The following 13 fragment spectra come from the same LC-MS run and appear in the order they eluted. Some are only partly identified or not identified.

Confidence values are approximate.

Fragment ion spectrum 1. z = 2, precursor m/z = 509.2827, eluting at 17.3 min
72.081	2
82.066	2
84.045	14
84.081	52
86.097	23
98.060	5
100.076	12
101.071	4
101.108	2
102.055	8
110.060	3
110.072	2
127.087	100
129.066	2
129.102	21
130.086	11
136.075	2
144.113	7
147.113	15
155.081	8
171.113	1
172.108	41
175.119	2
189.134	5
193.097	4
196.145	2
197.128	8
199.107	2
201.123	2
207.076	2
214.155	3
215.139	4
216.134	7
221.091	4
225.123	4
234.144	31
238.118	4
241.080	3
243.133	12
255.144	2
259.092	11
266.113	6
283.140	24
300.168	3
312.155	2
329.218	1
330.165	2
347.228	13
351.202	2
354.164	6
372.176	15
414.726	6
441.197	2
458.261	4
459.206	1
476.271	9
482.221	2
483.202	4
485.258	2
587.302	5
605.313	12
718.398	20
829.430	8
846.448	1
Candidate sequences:
* (+43.01)-KQIEELSK - 50%
* K(+43.01)QIEELSK - 35%
Localization is not certain.
Explained peaks (top candidate): 84.045 is immonium E-H2O; 84.081 is immonium K-NH3; 86.097 is immonium L/I; 101.071 is immonium Q; 101.108 is immonium K; 102.055 is immonium E; 129.102 is y1-H2O; 130.086 is y1-NH3; 144.113 is a1; 147.113 is y1; 172.108 is b1; 201.123 is int LS; 215.139 is int IE-CO; 216.134 is y2-H2O; 225.123 is int IE-H2O; 234.144 is y2; 241.080 is int EE-H2O; 243.133 is int IE; 259.092 is int EE; 283.140 is b2-NH3; 300.168 is b2; 312.155 is int ELS-H2O; 329.218 is y3-H2O; 330.165 is int ELS; 347.228 is y3; 354.164 is int IEE-H2O; 372.176 is int IEE; 414.726 is y7-H2O++; 458.261 is y4-H2O; 459.206 is int EELS; 476.271 is y4; 485.258 is int IEEL; 587.302 is y5-H2O; 605.313 is y5; 718.398 is y6; 829.430 is y7-NH3; 846.448 is y7

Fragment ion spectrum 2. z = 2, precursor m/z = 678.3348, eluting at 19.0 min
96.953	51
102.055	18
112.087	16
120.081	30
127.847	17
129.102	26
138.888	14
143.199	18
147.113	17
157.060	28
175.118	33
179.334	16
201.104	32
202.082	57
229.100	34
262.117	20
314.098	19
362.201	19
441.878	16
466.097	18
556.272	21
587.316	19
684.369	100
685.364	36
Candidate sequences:
* SNEPMLPPQSQK - 90%
Molecular formula: C57H94N16O20S
Explained peaks: 102.055 is immonium E; 129.102 is y1-H2O; 147.113 is y1; 202.082 is b2; 314.098 is b3-NH3; 362.201 is y3; 587.316 is y5; 684.369 is y6

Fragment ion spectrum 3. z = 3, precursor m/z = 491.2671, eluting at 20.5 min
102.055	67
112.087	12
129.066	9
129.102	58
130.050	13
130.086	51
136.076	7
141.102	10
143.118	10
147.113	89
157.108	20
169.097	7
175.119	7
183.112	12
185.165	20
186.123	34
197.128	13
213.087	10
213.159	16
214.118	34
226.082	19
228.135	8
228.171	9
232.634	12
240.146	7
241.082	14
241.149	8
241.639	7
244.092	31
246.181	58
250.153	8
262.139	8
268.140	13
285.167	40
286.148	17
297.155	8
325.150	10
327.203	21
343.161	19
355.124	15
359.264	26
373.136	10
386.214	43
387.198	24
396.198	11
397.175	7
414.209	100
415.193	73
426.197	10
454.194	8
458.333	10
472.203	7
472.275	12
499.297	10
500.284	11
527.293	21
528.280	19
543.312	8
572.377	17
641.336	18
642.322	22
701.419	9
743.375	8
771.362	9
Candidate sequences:
* RQEINEENVIVK isolated at M+1 - 90%
Molecular formula: C62H107N19O22
Explained peaks: 102.055 is immonium E; 112.087 is immonium R-NH3; 129.102 is y1-H2O; 130.086 is y1-NH3; 147.113 is y1; 228.171 is y2-H2O; 246.181 is y2; 268.140 is b2-NH3; 285.167 is b2; 325.150 is int ENV-H2O; 327.203 is int NVI; 343.161 is int ENV; 355.124 is int NEE-H2O; 359.264 is y3; 373.136 is int NEE; 386.214 is a3; 396.198 is b3-H2O; 414.209 is b3; 458.333 is y4; 472.203 is int EENV; 499.297 is a4; 527.293 is b4; 572.377 is y5; 641.336 is b5; 701.419 is y6

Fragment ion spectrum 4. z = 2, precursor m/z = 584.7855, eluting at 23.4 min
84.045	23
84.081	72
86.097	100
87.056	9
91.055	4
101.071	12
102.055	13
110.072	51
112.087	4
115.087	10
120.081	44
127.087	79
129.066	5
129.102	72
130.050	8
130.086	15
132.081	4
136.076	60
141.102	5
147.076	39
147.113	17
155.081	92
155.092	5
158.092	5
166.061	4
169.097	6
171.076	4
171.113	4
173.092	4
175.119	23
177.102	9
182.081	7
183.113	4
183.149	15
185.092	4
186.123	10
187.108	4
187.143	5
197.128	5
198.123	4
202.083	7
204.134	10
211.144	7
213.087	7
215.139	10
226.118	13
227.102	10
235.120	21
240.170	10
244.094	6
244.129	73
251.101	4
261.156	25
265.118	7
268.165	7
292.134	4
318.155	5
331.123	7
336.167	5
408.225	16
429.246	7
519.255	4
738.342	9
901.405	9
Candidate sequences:
* GPIYSNEFGK(+57.02) - 15%
* GPIYSNE(+57.02)FGK - 15%
* another sequence or form - 70%
Localization is not certain.
Explained peaks (top candidate): 84.045 is immonium E-H2O; 86.097 is immonium L/I; 87.056 is immonium N; 102.055 is immonium E; 120.081 is immonium F; 127.087 is a2; 136.076 is immonium Y; 155.081 is b2; 183.149 is int PI-CO; 186.123 is y1-H2O; 187.108 is y1-NH3; 202.083 is int SN; 204.134 is y1; 211.144 is int PI; 240.170 is a3; 244.094 is int NE; 244.129 is y2-NH3; 251.101 is int YS; 261.156 is y2; 268.165 is b3; 331.123 is int SNE; 408.225 is y3; 519.255 is y4-H2O; 738.342 is y6; 901.405 is y7

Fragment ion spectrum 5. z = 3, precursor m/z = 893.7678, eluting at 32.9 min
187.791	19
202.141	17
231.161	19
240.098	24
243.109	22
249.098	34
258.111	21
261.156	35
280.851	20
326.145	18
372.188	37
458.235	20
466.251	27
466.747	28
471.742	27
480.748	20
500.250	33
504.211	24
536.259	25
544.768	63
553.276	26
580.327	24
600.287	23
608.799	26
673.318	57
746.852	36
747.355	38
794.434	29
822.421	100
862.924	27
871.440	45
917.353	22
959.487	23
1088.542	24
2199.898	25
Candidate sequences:
* RFYLAGNHEQEFLQYQHQQGGK isolated at M+1 - 90%
Molecular formula: C120H172N36O35
Explained peaks: 240.098 is int EQ-H2O; 243.109 is int AGN; 258.111 is int EQ; 261.156 is y3; 372.188 is y4-NH3; 500.250 is y5-NH3; 536.259 is b9-NH3++; 544.768 is b9++; 580.327 is b4; 600.287 is b10-NH3++; 608.799 is b10++; 673.318 is b11++; 746.852 is b12++; 747.355 is b12++ M+1; 794.434 is a7; 822.421 is b7; 959.487 is b8; 1088.542 is b9

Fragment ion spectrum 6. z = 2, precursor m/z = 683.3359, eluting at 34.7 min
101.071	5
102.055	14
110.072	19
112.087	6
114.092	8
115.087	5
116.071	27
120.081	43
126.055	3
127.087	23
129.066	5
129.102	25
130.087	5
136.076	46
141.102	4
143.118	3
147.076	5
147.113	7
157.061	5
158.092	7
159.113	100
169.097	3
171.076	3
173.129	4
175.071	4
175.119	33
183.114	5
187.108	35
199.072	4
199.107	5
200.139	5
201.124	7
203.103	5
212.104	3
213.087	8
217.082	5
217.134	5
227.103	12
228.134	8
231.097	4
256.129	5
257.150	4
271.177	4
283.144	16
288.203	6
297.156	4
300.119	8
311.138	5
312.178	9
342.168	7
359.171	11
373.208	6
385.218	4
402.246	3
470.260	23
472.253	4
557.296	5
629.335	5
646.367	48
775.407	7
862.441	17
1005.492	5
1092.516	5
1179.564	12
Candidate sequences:
* SVSSE(+14.02)SEPFNLR - 90%
Molecular formula: C58H92N16O22
Explained peaks: 102.055 is immonium E; 112.087 is immonium R-NH3; 120.081 is immonium F; 147.076 is int SS-CO; 157.061 is int SS-H2O; 158.092 is y1-NH3; 159.113 is a2; 169.097 is b2-H2O; 175.071 is int SS; 175.119 is y1; 187.108 is b2; 199.072 is int SE-H2O; 199.107 is int EP-CO; 200.139 is int NL-CO; 203.103 is int SE(+14.02)-CO; 213.087 is int SE(+14.02)-H2O; 217.082 is int SE; 227.103 is int EP; 228.134 is int NL; 231.097 is int SE(+14.02); 256.129 is b3-H2O; 271.177 is y2-NH3; 288.203 is y2; 359.171 is int PFN; 385.218 is y3-NH3; 402.246 is y3; 472.253 is int PFNL; 629.335 is y5-NH3; 646.367 is y5; 775.407 is y6; 862.441 is y7; 1005.492 is y8; 1179.564 is y10

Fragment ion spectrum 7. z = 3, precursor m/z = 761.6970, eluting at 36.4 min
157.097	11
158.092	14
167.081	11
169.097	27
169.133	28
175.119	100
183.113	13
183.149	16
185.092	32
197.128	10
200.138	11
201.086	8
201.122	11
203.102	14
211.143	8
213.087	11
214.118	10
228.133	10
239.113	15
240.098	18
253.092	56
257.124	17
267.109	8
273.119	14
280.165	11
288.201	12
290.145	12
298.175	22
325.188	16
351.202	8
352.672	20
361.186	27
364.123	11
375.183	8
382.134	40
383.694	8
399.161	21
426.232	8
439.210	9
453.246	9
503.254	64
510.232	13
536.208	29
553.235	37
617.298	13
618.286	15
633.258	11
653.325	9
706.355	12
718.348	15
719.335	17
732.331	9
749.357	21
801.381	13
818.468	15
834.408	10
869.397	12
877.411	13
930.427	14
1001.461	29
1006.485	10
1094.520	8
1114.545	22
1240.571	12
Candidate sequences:
* DHDK(+57.02)PVQEVIAEM(+15.99)TNGGVDR - 15%
* (+57.02)-DHDKPVQEVIAEM(+15.99)TNGGVDR - 15%
* DHD(+57.02)KPVQEVIAEM(+15.99)TNGGVDR - 5%
* another sequence or form - 65%
Localization is not certain.
Explained peaks (top candidate): 158.092 is y1-NH3; 175.119 is y1; 214.118 is int GGV; 253.092 is b2; 273.119 is y2-NH3; 290.145 is y2; 325.188 is int PVQ; 375.183 is b6++; 439.210 is b7++; 503.254 is y5; 536.208 is b4-NH3; 553.235 is b4; 617.298 is y6; 633.258 is b5-NH3; 718.348 is y7; 732.331 is b6-NH3; 749.357 is b6; 801.381 is y8-CH4SO; 877.411 is b7; 930.427 is y9-CH4SO; 1001.461 is y10-CH4SO; 1114.545 is y11-CH4SO

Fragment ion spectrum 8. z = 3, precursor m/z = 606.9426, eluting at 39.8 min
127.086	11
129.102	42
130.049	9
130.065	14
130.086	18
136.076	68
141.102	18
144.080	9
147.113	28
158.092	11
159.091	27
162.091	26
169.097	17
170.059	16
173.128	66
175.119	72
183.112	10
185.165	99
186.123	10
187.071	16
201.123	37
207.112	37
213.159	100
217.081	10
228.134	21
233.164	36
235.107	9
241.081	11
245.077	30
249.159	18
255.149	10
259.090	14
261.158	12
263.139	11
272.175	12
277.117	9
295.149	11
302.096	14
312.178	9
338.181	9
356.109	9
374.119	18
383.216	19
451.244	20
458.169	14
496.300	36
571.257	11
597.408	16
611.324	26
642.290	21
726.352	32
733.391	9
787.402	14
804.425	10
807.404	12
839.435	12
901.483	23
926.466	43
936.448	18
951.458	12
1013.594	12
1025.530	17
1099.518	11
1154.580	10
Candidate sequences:
* FSGEDEEVSIDDLAHR - 99%
Molecular formula: C76H115N21O31
Explained peaks: 158.092 is y1-NH3; 175.119 is y1; 207.112 is a2; 235.107 is b2; 295.149 is y2-NH3; 302.096 is int GED; 312.178 is y2; 356.109 is int EDE-H2O; 374.119 is int EDE; 383.216 is y3; 496.300 is y4; 611.324 is y5; 726.352 is y6; 839.435 is y7; 926.466 is y8; 1025.530 is y9; 1154.580 is y10

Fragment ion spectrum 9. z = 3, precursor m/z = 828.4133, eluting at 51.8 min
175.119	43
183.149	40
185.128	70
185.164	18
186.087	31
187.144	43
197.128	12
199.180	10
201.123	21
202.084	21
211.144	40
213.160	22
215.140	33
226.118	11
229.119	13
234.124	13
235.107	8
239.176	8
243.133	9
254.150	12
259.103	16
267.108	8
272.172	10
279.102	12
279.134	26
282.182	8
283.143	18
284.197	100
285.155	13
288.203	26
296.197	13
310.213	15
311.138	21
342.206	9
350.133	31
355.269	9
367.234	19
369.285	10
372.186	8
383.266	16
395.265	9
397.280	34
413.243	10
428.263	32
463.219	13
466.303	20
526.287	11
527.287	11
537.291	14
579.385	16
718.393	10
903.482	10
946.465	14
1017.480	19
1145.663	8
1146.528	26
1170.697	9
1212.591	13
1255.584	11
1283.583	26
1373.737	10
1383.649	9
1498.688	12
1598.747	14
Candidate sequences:
* IAYDIPIVTDVHEASQC(+57.02)E(+14.02)PVGR - 35%
* another sequence or form - 65%
Explained peaks: 175.119 is y1; 185.128 is b2; 428.263 is y4; 463.219 is b4; 1017.480 is y9; 1146.528 is y10; 1283.583 is y11

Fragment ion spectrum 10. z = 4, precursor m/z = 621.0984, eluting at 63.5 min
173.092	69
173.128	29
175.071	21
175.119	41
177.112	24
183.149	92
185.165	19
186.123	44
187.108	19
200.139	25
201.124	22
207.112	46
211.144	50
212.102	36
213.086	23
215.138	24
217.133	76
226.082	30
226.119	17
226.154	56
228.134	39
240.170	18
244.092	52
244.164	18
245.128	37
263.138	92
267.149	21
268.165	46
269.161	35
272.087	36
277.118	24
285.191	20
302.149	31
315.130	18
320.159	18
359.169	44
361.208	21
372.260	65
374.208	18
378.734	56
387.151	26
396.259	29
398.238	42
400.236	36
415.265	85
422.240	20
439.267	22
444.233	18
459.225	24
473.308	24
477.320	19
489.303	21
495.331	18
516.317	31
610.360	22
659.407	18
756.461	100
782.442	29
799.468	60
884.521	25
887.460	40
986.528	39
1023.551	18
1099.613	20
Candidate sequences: unidentified

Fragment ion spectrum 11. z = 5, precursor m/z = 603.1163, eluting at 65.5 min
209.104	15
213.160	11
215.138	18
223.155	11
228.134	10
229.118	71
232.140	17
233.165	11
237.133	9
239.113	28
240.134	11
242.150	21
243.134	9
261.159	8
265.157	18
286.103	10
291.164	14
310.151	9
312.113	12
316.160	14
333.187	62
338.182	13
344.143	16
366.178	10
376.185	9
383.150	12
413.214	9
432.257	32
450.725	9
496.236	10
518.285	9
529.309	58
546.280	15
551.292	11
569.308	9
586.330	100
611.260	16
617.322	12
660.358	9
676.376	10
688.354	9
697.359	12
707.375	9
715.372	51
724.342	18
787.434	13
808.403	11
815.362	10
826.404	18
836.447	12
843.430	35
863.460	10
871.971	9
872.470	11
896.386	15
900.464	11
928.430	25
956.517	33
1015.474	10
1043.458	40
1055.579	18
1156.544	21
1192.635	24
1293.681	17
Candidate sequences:
* IDLAC(+71.04)HIDGFIAAVAHTHVLQEGPVTGR - 70%
* another sequence or form - 30%
Explained peaks: 209.104 is int AH; 213.160 is int VL; 229.118 is b2; 232.140 is y2; 233.165 is int FI-CO; 237.133 is int HV; 239.113 is int HT; 242.150 is int LQ; 261.159 is int FI; 265.157 is y5++; 310.151 is int AHT; 312.113 is int C(+71.04)H; 316.160 is y3-NH3; 333.187 is y3; 338.182 is int THV; 366.178 is int HID; 383.150 is int AC(+71.04)H; 413.214 is y8-H2O++; 432.257 is y4; 496.236 is b9-H2O++; 529.309 is y5; 569.308 is y6-NH3; 586.330 is y6; 697.359 is y7-H2O; 715.372 is y7; 724.342 is b6; 826.404 is y8-NH3; 836.447 is y16++; 843.430 is y8; 863.460 is y17-NH3++; 871.971 is y17++; 872.470 is y17++ M+1; 956.517 is y9; 1055.579 is y10; 1156.544 is b10; 1192.635 is y11; 1293.681 is y12

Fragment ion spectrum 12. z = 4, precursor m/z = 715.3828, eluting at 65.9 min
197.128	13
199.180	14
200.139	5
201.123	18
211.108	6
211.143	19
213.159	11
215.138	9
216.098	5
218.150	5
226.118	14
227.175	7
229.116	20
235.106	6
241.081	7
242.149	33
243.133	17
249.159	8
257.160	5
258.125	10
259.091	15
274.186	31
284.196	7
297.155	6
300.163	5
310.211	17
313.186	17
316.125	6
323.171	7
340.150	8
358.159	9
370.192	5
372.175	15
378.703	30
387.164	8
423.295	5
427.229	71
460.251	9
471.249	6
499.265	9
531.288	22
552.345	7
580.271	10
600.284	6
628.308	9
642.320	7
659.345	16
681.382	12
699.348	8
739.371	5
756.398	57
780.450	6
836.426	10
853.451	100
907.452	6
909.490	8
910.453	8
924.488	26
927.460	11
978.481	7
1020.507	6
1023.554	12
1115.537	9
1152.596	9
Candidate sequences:
* AAVAWEAGK(+43.01)PLVIEEVEVAPPQAGEVR - 90%
Molecular formula: C128H204N34O40
Explained peaks: 201.123 is int EV-CO; 211.108 is int EV-H2O; 211.143 is int PL; 213.159 is int LV; 215.138 is int IE-CO; 226.118 is int PQ; 229.116 is int EV; 241.081 is int EE-H2O; 242.149 is b3; 243.133 is int IE; 257.160 is y2-NH3; 258.125 is int AW; 259.091 is int EE; 274.186 is y2; 297.155 is int PQA; 310.211 is int PLV; 313.186 is b4; 323.171 is int PPQ; 340.150 is int EEV-H2O; 358.159 is int EEV; 370.192 is y7-NH3++; 372.175 is int IEE; 378.703 is y7++; 387.164 is int AWE; 423.295 is int PLVI; 427.229 is y8++; 460.251 is y4; 499.265 is b5; 531.288 is y5; 580.271 is int PPQAGE; 628.308 is b6; 642.320 is y6-NH3; 659.345 is y6; 681.382 is int PLVIEE; 699.348 is b7; 739.371 is y7-NH3; 756.398 is y7; 836.426 is y8-NH3; 853.451 is y8; 907.452 is y9-NH3; 924.488 is y9; 927.460 is b9; 1023.554 is y10; 1152.596 is y11

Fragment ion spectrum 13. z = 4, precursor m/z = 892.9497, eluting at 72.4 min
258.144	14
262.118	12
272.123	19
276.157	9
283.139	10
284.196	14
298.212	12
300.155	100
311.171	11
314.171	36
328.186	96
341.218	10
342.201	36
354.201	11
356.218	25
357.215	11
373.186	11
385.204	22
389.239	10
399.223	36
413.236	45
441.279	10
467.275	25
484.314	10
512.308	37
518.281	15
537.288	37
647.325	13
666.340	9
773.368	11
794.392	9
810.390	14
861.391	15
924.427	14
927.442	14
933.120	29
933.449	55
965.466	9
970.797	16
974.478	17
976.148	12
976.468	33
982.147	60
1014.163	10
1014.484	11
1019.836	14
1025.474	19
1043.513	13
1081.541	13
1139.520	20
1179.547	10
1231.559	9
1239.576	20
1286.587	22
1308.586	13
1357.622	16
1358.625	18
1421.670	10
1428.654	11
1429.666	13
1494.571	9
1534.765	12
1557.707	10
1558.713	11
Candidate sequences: no reliable match

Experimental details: The enzyme used for digestion was trypsin. Spectra were acquired by HCD fragmentation.